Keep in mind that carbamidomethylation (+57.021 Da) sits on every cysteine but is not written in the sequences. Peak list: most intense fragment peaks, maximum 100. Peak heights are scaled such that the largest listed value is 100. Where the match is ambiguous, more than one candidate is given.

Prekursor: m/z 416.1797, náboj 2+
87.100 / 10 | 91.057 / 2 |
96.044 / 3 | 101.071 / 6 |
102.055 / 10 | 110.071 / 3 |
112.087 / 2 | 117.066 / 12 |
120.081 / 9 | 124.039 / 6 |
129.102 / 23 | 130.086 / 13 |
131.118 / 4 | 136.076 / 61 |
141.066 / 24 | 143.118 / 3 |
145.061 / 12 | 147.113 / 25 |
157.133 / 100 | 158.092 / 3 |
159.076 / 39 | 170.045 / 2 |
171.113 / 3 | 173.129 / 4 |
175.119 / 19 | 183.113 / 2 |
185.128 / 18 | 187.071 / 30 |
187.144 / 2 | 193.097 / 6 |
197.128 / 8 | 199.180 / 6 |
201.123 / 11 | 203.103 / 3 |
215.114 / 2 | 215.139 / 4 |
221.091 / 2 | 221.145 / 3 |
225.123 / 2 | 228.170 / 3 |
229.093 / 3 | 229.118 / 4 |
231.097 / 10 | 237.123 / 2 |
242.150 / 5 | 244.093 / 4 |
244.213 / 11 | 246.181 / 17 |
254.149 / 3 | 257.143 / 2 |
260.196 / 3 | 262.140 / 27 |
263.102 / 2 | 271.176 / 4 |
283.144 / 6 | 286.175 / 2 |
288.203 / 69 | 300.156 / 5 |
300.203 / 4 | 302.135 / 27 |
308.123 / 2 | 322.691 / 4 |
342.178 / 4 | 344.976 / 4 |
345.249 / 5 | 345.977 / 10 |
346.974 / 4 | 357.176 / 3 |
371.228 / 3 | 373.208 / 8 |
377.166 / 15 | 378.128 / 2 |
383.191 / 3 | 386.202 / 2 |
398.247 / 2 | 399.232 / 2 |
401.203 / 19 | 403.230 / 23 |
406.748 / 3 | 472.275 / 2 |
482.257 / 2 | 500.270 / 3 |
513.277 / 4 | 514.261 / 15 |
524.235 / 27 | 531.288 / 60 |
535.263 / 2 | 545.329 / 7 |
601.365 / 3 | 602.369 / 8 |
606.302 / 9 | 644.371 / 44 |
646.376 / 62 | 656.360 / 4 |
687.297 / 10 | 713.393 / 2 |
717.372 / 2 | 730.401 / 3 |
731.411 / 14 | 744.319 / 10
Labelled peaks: 147.113: y1 +K, 262.140: y2 +D, 377.166: y3 +D, 524.235: y4 +F, 687.297: y5 +Y, 744.319: y6 +G, 145.061: b2 +SG, 308.123: b3 +Y, 129.102: y1-18, 130.086: y1-17, 117.066: a2, 120.081: imm F, 136.076: imm Y
Ranking:
- SGYFDDK (confident, 99%)
Theoretical neutral mass: 830.3446 Da
Mass error: +0.2 ppm
Share of listed intensity explained: 22%
Cleavages seen: 6 of 6
From protein: phosphoglycerate mutase (2,3-diphosphoglycerate-independent) (EHI_050940, C4LTW4)
Residues: 384-390
Measured neutral mass: 830.345 Da
Likely interfering peptide: GEIQDLR (2+, m/z 415.72): 175.119: y1, 187.071: b2, 288.203: y2, 300.156: b3, 403.230: y3, 531.288: y4, 644.371: y5

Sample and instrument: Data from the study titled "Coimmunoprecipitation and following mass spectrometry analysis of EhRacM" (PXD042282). Source organism: Entamoeba histolytica HM-1:IMSS. Conditions of this sample: strain: HM-1:IMSS; material: trophozoites; genotype: HA-EhRacM overexpression; treatment: DSP crosslinking; medium: BIS medium; extract: anti-HA co-immunoprecipitation eluate. Digestion of the proteins employed trypsin. The mass spectrometer used for acquisition was Orbitrap Fusion Lumos.